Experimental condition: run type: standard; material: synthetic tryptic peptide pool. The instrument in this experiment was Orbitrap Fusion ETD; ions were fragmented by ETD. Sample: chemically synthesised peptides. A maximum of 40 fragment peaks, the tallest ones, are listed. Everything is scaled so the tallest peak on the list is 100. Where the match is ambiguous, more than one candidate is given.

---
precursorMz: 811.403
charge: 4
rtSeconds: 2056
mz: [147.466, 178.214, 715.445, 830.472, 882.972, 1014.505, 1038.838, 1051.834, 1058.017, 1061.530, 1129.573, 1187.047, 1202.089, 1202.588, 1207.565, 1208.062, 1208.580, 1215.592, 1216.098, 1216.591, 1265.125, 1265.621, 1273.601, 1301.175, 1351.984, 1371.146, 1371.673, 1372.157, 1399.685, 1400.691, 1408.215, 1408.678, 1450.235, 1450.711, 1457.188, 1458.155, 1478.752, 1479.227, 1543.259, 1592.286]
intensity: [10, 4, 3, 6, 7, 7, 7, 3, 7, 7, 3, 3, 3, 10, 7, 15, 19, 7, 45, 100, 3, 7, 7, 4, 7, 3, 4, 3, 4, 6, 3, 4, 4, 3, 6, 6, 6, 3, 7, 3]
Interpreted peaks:
715.445  c7
830.472  c8
882.972  c18++
1014.505  z22++
1058.017  z23++
1129.573  c11
1207.565  z26++
1208.062  z26++ 13C
1208.580  z13
1265.125  c25++
1265.621  c25++ 13C
1371.146  z29++
1399.685  z30++
1408.678  y15
1450.235  c31++
1457.188  z31++
1478.752  c32++
1543.259  c33++
Possible peptides: {"KKGDGVLDSPDSGLPPSPSPSHWGLAAGGGGGER": 0.90}
PTMs: none | Elemental formula: C139H216N42O48 | Explained intensity: 32% | Cleavages seen: 13 of 33 | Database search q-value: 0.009 | Observed mass: 3241.583 Da | Stretches of unproven order: K1-G3, V6-L7, S9-D11, G13-P18, S19-S21, H22-L25, A26-G31